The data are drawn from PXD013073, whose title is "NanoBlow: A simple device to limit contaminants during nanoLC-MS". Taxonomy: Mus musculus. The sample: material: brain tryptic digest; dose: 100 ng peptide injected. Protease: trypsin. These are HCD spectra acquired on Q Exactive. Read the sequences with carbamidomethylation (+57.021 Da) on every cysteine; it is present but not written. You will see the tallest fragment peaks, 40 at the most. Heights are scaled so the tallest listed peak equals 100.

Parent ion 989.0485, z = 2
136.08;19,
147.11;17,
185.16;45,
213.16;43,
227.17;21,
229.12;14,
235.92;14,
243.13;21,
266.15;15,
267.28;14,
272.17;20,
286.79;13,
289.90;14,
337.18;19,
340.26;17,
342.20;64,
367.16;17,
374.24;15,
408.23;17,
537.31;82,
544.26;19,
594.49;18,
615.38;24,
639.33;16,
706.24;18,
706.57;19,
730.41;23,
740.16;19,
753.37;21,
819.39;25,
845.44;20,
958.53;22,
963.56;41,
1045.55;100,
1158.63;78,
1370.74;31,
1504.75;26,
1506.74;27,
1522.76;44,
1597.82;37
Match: VIELSNYISLDDLQQVK 90%
Calculated mass: 1976.0466 Da
Error: +18.1 ppm
Cleavages seen: 10 of 16
Source protein: Glycerophosphocholine cholinephosphodiesterase ENPP6 (Enpp6, Q8BGN3)
Residues: 252-268
Organism: Mus musculus
Peak identities: 1045.55 [y9+], 1158.63 [y10+], 342.20 [b3+], 185.16 [a2+], 1522.76 [y13+], 213.16 [b2+], 615.38 [y5+], 730.41 [y6+], 243.13 [internal IE], 753.37 [y13-NH3++], 845.44 [y7+], 136.08 [Imm-Y], 147.11 [y1+], 639.33 [b6-NH3+], 374.24 [y3+], 229.12 [internal LD]